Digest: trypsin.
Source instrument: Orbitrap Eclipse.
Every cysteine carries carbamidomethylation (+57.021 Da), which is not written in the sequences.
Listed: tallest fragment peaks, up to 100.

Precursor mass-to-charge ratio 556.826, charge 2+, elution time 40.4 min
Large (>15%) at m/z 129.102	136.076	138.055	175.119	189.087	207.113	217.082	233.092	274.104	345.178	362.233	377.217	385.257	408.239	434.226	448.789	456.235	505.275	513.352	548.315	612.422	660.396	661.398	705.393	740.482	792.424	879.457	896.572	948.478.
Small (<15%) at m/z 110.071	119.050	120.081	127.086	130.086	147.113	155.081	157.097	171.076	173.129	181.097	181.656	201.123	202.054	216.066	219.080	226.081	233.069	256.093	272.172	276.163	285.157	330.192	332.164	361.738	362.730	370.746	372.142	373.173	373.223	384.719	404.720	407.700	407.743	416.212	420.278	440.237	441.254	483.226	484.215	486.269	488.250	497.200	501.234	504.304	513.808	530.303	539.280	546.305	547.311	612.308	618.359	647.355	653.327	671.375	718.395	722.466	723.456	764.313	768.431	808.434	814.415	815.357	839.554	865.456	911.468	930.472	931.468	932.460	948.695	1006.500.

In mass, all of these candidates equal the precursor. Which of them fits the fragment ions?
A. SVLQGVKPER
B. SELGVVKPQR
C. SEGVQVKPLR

Option: C; peptide: SEGVQVKPLR. Matched b and y ions: 1 for A, 4 for B and 14 for C.

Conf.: 99%
Fragment matches: 175.119 [y1] | 189.087 [a2] | 217.082 [b2] | 256.093 [b3-H2O] | 274.104 [b3] | 285.157 [int GVQ] | 345.178 [a4] | 362.233 [y6-NH3 2+] | 370.746 [y6 2+] | 373.173 [b4] | 385.257 [y3] | 404.720 [b8-NH3 2+] | 420.278 [y7 2+] | 448.789 [y8 2+] | 483.226 [b5-H2O] | 501.234 [b5] | 504.304 [y9-H2O 2+] | 513.352 [y4] | 548.315 [prec-NH3 2+] | 612.422 [y5] | 723.456 [y6-NH3] | 740.482 [y6] | 839.554 [y7] | 896.572 [y8]